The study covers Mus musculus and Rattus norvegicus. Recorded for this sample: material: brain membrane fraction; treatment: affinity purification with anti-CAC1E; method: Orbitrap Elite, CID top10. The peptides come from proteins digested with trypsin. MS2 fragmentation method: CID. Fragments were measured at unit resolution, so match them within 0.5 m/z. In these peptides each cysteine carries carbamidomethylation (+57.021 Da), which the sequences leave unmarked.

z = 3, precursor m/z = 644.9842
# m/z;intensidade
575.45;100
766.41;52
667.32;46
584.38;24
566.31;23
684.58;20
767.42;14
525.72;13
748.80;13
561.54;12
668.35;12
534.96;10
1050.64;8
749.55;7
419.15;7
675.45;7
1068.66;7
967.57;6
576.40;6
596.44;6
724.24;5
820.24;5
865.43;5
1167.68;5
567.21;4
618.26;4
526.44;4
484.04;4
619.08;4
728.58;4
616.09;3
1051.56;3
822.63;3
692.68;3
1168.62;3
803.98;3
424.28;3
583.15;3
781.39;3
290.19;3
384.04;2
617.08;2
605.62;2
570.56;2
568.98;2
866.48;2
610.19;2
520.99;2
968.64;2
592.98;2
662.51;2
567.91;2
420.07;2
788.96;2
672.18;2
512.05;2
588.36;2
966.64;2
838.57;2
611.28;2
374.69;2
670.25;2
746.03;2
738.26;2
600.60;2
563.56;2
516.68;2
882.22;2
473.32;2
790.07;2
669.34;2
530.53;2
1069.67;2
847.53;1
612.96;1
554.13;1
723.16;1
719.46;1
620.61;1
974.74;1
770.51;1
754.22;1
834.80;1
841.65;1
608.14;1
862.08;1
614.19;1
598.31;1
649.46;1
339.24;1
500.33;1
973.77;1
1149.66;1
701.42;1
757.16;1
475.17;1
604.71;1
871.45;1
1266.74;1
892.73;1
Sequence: PIQQEAGGGETVVTFEDR (near certain, 99%)
Modifications: none
Formula: C82H129N23O31
Monoisotopic mass: 1931.9225 Da
Bonds covered: 8 of 17
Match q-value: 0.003
Measured neutral mass: 1931.931 Da
Specificity: one end was not made by the enzyme
Order not fixed by the main ion series: P1-G7, G9-E10, V13-T14, D17-R18
Fragment matches:
290.19 → y2
419.15 → y3
420.07 → y3+i
525.72 → b11-H2O^2
534.96 → b11^2
566.31 → y4
567.21 → y4+i
575.45 → b12-H2O^2
584.38 → b12^2
605.62 → y11^2
667.32 → y5 or b6
684.58 → b14^2
748.80 → b15-H2O^2
766.41 → y6
767.42 → y6+i
781.39 → b8
822.63 → b16^2
865.43 → y7
866.48 → y7+i
967.57 → b10
968.64 → b10+i
1050.64 → b11-H2O
1068.66 → b11
1069.67 → b11+i
1167.68 → b12
1168.62 → b12+i